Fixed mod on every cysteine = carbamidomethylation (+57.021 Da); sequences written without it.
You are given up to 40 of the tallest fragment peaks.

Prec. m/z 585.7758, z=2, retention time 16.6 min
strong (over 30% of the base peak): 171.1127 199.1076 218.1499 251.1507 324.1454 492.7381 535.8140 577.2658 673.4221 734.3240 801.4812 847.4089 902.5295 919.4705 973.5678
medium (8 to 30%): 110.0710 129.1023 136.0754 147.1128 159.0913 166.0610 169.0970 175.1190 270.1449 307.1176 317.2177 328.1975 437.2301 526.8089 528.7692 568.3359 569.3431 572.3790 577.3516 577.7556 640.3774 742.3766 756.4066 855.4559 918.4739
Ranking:
  WHLGVNCER	secure
Modified residues: only the fixed ones | Elemental formula: C50H75N17O14S | Monoisotopic mass: 1169.5400 Da | Mass error: -2.5 ppm | Bond coverage: 4 of 8 | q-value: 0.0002
Interpreted peaks: 175.1190 = y(1), 734.3240 = y(6), 847.4089 = y(7), 492.7381 = y(8) 2+, 324.1454 = b(2), 437.2301 = b(3), 577.2658 = parent-NH3 2+, 110.0710 = imm H, 159.0913 = imm W
Probably mixed in: TPATQTAALVAK, 2+, precursor 586.34. Ions: 147.1128 = y(1), 199.1076 = b(2), 218.1499 = y(2), 270.1449 = b(3), 317.2177 = y(3), 572.3790 = y(6), 673.4221 = y(7), 742.3766 = b(8), 801.4812 = y(8), 855.4559 = b(9), 902.5295 = y(9), 973.5678 = y(10)

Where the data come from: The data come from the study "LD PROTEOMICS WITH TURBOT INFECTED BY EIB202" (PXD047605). Organism of origin: Scophthalmus maximus. The sample: material: liver lipid droplets; time: 48 hours post-injection; treatment: PBS injection (control). Proteins were subjected to digestion with trypsin. Run on Q Exactive HF, fragmented with HCD.